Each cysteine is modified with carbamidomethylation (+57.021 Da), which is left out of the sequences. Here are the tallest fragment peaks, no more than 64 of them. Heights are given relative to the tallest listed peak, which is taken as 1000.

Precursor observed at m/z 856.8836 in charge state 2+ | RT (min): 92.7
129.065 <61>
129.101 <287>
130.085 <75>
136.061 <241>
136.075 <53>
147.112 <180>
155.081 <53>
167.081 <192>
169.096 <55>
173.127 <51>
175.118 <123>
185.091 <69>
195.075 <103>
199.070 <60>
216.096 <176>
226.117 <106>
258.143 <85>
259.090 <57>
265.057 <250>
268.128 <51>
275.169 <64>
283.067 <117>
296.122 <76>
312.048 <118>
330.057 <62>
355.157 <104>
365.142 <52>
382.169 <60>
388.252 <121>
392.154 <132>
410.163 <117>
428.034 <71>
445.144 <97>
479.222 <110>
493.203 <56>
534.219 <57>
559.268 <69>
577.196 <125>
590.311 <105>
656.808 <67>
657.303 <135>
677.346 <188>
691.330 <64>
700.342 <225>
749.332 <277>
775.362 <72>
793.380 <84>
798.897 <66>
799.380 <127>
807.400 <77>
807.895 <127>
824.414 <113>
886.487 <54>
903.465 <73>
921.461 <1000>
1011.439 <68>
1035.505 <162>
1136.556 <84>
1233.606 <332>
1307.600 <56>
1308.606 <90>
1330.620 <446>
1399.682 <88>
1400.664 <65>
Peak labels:
| m/z | ion |
|---|---|
| 147.112 | y1 +K |
| 275.169 | y2 +Q |
| 388.252 | y3 +L |
| 590.311 | y5 +SD |
| 677.346 | y6 +S |
| 824.414 | y7 +F |
| 921.461 | y8 +P |
| 1035.505 | y9 +N |
| 1136.556 | y10 +T |
| 1233.606 | y11 +P |
| 749.332 | y13²⁺ +PS(ph) |
| 216.096 | b2 +TN |
| 577.196 | b5 +PS(ph)P |
| 129.101 | y1-H2O |
| 130.085 | y1-NH3 |
| 258.143 | y2-NH3 |
| 903.465 | y8-H2O |
| 1399.682 | y13-H3PO4 |
| 700.342 | y13-H3PO4²⁺ |
| 199.070 | b2-NH3 |
| 296.122 | b3-NH3 |
| 382.169 | b4-H3PO4 |
| 479.222 | b5-H3PO4 |
| 807.895 | prec-H3PO4²⁺ |
| 265.057 | internal PS(ph) |
| 534.219 | internal PFSSD |
Best match: TNPS(ph)PTNPFSSDLQK, very high
Chemical formula: C70H110N19O29P | Precursor error: +4.2 ppm | Bonds covered: 11 of 14 | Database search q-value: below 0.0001 | Observed mass: 1711.753 Da

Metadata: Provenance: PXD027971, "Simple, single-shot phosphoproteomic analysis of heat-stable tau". Species listed for the study: Macaca mulatta and Rattus norvegicus. The sample: material: dorsolateral prefrontal cortex; time: 25.3 years of age; age group: aged; extract: heat-stable fraction, TiO2 phosphopeptide enrichment. enzyme=trypsin. The data come from Q Exactive.